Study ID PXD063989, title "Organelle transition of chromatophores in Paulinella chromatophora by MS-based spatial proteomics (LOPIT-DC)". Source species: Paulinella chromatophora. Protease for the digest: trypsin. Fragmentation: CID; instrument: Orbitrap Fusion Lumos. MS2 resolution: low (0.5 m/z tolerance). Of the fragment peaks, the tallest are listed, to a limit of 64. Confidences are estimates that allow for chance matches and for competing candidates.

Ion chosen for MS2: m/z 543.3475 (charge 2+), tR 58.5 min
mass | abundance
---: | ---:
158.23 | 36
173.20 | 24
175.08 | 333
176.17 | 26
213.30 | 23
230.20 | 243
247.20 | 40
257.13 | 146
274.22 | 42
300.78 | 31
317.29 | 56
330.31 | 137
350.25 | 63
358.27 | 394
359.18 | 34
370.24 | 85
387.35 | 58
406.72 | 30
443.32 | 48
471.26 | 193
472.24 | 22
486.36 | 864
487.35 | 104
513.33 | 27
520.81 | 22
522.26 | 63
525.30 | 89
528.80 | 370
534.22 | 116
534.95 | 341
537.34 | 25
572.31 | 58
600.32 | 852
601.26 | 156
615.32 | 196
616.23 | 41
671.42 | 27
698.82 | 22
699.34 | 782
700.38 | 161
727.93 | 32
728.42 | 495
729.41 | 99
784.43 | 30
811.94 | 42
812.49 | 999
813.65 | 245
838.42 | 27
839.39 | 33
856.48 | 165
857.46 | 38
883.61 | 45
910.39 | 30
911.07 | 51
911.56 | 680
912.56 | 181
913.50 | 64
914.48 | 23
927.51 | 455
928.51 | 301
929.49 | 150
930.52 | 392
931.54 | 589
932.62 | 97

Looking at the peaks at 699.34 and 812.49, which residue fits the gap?
The observed gap, 113.15, agrees with the residue mass of leucine or isoleucine (L/I), 113.08.

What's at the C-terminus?
Arginine, symbol R.

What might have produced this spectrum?
(+229.16)-QIEVLVR
Conf.: 0.99
Alternatives: n/a

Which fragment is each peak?
175.08 y1; 274.22 y2; 387.35 y3; 486.36 y4; 615.32 y5; 728.42 y6; 358.27 b1; 471.26 b2; 600.32 b3; 699.34 b4; 812.49 b5; 911.56 b6; 257.13 y2-NH3; 370.24 y3-NH3; 330.31 a1; 443.32 a2; 572.31 a3; 671.42 a4; 784.43 a5; 534.22 precursor-H2O 2+; 359.18 b1 13C; 472.24 b2 13C; 487.35 y4 13C; 601.26 b3 13C; 616.23 y5 13C; 700.38 b4 13C; 729.41 y6 13C; 813.65 b5 13C; 912.56 b6 13C